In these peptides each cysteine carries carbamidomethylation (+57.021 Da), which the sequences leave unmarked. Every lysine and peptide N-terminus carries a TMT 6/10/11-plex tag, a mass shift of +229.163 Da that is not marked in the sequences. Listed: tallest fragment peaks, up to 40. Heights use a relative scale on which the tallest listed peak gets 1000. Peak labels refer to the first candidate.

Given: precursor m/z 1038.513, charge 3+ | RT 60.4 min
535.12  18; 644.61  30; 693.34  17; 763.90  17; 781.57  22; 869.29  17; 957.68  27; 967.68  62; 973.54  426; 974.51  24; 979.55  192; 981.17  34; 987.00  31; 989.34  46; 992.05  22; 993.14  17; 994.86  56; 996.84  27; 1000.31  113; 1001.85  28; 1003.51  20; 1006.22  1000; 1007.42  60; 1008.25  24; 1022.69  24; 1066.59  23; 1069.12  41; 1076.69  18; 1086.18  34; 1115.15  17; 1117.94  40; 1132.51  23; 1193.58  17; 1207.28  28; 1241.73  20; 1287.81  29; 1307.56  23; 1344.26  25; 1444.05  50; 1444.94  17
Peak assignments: 644.61 y7^2; 1006.22 parent-H3PO4^3; 1022.69 b9-H3PO4; 1069.12 y16-H3PO4^2; 1287.81 y7
ID: ENS[Phospho]AAPSPGRPQSAS[Phospho]PAKEEQK
Estimated probability: 30%
Alternatives: ENS[Phospho]AAPS[Phospho]PGRPQSASPAKEEQK (10%); ENSAAPS[Phospho]PGRPQSAS[Phospho]PAKEEQK (10%); ENS[Phospho]AAPSPGRPQS[Phospho]ASPAKEEQK (5%)
Same sequence; the site is what is uncertain.

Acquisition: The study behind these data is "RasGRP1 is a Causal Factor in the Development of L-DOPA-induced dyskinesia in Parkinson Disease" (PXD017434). Taxon: Mus musculus. Sample details: material: striatum; treatment: L-DOPA; extract: phosphopeptide enrichment (Fe-NTA). The protein sample was treated with trypsin for digestion. Precursors were fragmented using CID; instrument: Orbitrap Fusion. Low-resolution MS/MS; allow 0.5 m/z on fragment masses.